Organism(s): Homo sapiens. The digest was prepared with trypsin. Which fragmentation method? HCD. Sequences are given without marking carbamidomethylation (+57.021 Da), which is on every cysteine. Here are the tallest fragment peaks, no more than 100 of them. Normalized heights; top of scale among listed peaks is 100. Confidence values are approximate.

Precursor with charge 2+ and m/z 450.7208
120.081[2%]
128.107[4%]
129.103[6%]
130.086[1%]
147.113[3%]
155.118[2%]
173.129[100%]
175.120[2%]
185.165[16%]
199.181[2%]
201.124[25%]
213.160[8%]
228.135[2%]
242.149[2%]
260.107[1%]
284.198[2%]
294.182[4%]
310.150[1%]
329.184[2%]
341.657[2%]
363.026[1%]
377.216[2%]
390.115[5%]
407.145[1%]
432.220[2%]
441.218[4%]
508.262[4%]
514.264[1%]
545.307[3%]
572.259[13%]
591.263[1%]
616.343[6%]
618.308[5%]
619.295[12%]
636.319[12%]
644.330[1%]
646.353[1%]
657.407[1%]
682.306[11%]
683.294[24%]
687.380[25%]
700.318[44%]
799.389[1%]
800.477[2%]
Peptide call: TVQMM[+15.9949]FK, almost certain, 98%
Chemical formula: C39H65N9O11S2 | Calculated mass: 899.4245 Da | Matched intensity: 67% | Backbone bonds with an ion: 6 of 6 | Protein match: Serpin B8 (SERPINB8, P50452) | Organism: Homo sapiens | Precursor neutral mass: 899.427 Da | Order taken from the database: none
Annotation: 120.081 -> imm F, 129.103 -> y1-H2O, 130.086 -> y1-NH3, 147.113 -> y1, 173.129 -> a2, 201.124 -> b2, 228.135 -> int(VQ), 260.107 -> int(QM), 294.182 -> y2, 329.184 -> b3, 407.145 -> int(QMM[+15.9949]), 441.218 -> y3, 508.262 -> y4-CH4SO, 572.259 -> y4, 636.319 -> y5-CH4SO, 683.294 -> y5-NH3, 700.318 -> y5, 799.389 -> y6